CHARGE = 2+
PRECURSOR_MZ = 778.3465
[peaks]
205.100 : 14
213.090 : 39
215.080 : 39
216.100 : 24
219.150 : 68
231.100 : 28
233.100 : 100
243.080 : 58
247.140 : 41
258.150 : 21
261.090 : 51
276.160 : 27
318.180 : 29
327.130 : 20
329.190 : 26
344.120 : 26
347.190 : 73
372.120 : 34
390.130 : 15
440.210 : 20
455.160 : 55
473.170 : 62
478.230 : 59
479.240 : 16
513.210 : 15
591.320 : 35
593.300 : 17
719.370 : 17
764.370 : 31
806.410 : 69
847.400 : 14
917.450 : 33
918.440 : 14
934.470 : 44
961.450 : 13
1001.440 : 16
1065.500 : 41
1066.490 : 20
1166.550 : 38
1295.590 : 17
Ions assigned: 233.100 = a2+, 347.190 = y3+, 806.410 = y7+, 473.170 = b4-H2O+, 478.230 = y4+, 243.080 = b2-H2O+, 261.090 = b2+, 934.470 = y8+, 1065.500 = y9+, 1166.550 = y10+, 591.320 = y5+, 372.120 = b3-H2O+, 917.450 = y8-NH3+, 276.160 = y2+, 719.370 = y6+, 1295.590 = y11+, 390.130 = b3+
Suggested sequence: EMETMQSQLMAEK (prob. 0.99)
Molecular formula: C62H106N16O24S3
Precursor mass error: +3.6 ppm
Backbone bonds with an ion: 10 of 12
Protein: Myosin-9 (Myh9, Q62812)
Position in protein: 870-882
Measured neutral mass: 1554.678 Da
Specificity: one end was not made by the enzyme

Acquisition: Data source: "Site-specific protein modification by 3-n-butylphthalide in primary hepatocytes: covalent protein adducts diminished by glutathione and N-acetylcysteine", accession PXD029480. The sample under study is from Rattus norvegicus. The peptides result from digestion with trypsin. Instrument | Q Exactive HF-X.